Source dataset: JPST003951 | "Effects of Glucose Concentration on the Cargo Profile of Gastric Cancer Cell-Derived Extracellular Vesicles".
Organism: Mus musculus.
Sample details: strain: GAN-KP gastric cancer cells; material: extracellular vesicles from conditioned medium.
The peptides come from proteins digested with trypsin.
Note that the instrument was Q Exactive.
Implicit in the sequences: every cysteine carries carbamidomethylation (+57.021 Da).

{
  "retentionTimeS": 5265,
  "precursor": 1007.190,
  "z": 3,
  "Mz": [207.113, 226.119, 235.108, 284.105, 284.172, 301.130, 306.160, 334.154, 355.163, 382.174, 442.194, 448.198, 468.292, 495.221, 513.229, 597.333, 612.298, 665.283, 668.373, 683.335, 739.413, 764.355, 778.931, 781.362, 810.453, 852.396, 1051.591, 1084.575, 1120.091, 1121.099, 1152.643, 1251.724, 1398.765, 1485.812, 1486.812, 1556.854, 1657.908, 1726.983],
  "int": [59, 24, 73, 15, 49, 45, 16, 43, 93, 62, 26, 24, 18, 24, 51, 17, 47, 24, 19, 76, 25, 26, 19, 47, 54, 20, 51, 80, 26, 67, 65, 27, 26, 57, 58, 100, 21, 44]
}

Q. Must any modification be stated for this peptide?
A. No reportable modification.

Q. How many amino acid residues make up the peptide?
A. 29 residues long.

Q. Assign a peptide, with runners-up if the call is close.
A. SFFWNVAPGAESAVASFVTQLAAAEALHK
Certainty: very strong, 99%
Competing matches: none in contention

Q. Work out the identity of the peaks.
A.
- a2, 207.113
- internal APG, 226.119
- b2, 235.108
- y2, 284.172
- internal WN, 301.130
- internal FW-CO, 306.160
- internal FW, 334.154
- internal PGAE, 355.163
- b3, 382.174
- internal PGAES, 442.194
- internal FWN, 448.198
- y4, 468.292
- internal PGAESA, 513.229
- y5, 597.333
- b5-NH3, 665.283
- y6, 668.373
- y7, 739.413
- b6-NH3, 764.355
- y15^2, 778.931
- b6, 781.362
- y8, 810.453
- b7, 852.396
- y10, 1051.591
- y22^2, 1084.575
- y23^2, 1120.091
- y11, 1152.643
- y12, 1251.724
- y13, 1398.765
- y14, 1485.812
- y14 iso1, 1486.812
- y15, 1556.854
- y17, 1726.983

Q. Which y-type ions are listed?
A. y2, y4, y5, y6, y7, y8, y10, y11, y12, y13, y14, y15, y17, y22 and y23.

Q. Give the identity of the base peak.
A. You are looking at y15 at m/z 1556.854, which corresponds to the last 15 residues (ASFVTQLAAAEALHK), charge 1+.

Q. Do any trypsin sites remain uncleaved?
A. It has none.